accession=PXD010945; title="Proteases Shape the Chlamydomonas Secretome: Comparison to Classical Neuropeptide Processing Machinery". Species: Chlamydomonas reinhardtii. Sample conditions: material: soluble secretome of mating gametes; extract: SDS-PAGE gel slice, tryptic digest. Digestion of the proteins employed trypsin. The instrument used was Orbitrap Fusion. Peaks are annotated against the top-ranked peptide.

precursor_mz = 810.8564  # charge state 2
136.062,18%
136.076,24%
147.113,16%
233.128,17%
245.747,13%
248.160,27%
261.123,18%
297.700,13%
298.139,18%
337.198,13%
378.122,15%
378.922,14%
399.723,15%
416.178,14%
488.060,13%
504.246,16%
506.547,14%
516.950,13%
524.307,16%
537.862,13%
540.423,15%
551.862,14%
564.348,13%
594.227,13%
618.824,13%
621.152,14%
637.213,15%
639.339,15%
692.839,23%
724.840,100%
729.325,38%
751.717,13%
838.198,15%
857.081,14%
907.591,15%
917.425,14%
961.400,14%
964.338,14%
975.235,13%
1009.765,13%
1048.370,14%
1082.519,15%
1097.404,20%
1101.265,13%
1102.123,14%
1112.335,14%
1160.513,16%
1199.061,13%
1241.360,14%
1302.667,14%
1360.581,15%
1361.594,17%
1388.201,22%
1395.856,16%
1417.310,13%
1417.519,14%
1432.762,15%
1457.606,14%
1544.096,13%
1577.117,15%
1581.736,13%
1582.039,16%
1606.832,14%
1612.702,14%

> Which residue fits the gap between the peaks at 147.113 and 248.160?
The difference is 101.047, which corresponds to threonine (T), residue mass 101.048.

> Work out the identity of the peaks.
imm Y = 136.076 | y1 = 147.113 | a2 = 233.128 | y2 = 248.160 | b2 = 261.123 | int PAE = 298.139 | y4 = 524.307 | y5 = 639.339 | y12²⁺ = 729.325 | y7 = 917.425 | b9 = 1097.404 | y9 = 1160.513 | y11 = 1360.581 | y11+i = 1361.594

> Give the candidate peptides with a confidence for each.
YPAENEYDDYLTK
Assignment confidence: secure